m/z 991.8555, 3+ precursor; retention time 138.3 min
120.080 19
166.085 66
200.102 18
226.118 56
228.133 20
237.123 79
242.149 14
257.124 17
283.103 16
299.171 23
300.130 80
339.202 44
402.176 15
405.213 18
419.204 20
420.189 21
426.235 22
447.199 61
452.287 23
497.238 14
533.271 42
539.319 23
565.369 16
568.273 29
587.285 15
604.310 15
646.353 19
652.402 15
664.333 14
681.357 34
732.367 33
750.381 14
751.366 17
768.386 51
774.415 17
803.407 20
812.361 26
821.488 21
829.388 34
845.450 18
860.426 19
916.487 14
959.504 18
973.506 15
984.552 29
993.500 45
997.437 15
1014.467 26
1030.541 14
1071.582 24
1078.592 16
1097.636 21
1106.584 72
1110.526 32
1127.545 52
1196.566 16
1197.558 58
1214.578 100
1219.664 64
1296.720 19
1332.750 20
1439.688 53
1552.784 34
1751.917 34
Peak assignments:
166.085: y1 +F
237.123: y2 +A
300.130: b3 +GNQ
447.199: b4 +F
829.388: b8
1014.467: b10 +NA
1127.545: b11 +L
1214.578: b12 +S
1439.688: b14 +PQ
1552.784: b15 +I
283.103: b3-NH3
812.361: b8-NH3
997.437: b10-NH3
1110.526: b11-NH3
1196.566: b12-H2O
1197.558: b12-NH3
419.204: a4
200.102: AAG internal
228.133: AGV internal
242.149: IGA internal
257.124: GAQ internal
299.171: NAL internal
339.202: PQI internal
405.213: QYI internal
420.189: GAQY internal
426.235: LSPQ internal
452.287: PQII internal
497.238: PEGVN internal
533.271: QYIQ internal
565.369: PQIII internal
568.273: PEGVNA internal
120.080: imm. F
Call: GNQFPEGVNALSPQIIIGAQYIQAAGVAF, probability 90%
Modifications: none | Calculated monoisotopic mass: 2972.5396 Da | Precursor error: +1.7 ppm | Cleavages seen: 10 of 28 | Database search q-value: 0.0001 | Taxon: Staphylococcus aureus | Measured neutral mass: 2972.545 Da | Cleavage: one end was not made by the enzyme

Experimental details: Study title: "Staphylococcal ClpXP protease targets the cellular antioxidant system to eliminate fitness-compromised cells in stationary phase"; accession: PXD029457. The biological material was derived from Staphylococcus aureus. Digestion was done with trypsin. MS used: Orbitrap Fusion Lumos.